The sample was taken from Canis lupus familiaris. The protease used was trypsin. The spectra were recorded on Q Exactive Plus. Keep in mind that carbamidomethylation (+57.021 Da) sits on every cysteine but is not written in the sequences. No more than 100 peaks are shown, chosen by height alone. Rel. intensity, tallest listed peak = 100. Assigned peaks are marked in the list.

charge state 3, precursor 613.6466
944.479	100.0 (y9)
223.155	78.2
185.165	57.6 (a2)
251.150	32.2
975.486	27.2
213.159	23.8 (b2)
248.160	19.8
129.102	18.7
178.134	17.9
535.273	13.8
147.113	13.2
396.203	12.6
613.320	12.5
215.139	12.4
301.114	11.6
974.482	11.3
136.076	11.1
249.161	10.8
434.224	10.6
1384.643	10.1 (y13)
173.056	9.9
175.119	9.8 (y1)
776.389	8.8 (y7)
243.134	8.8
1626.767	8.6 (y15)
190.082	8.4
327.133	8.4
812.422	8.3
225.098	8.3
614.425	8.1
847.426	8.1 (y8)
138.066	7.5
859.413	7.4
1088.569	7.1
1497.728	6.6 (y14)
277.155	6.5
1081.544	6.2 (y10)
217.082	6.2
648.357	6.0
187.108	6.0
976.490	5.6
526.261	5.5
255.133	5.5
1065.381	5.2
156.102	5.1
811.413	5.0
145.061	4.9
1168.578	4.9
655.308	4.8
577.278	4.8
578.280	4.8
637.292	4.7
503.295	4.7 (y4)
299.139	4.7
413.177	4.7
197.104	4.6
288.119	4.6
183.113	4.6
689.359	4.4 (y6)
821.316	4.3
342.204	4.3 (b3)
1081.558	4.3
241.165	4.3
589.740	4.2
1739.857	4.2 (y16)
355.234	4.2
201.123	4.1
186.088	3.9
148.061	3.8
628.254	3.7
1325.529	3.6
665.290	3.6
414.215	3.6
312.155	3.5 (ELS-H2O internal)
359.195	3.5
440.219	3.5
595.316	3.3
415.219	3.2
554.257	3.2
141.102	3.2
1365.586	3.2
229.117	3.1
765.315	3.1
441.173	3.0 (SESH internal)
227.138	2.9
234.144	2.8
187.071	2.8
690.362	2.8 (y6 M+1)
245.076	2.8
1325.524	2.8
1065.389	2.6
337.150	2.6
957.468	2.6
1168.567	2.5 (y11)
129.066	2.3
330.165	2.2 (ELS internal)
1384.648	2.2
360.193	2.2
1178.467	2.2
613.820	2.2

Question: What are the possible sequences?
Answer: VLELSESHPASGEQTVR - firm

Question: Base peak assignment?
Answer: What appears at m/z 944.479 is y9, namely the last 9 residues (PASGEQTVR), charge 1+.

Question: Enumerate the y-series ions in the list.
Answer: y1, y4, y6, y7, y8, y9, y10, y11, y13, y14, y15 and y16.

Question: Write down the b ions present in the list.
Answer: b2 and b3.

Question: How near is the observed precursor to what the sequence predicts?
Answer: Using the theoretical m/z of 613.6463, one obtains an error of +0.5 ppm.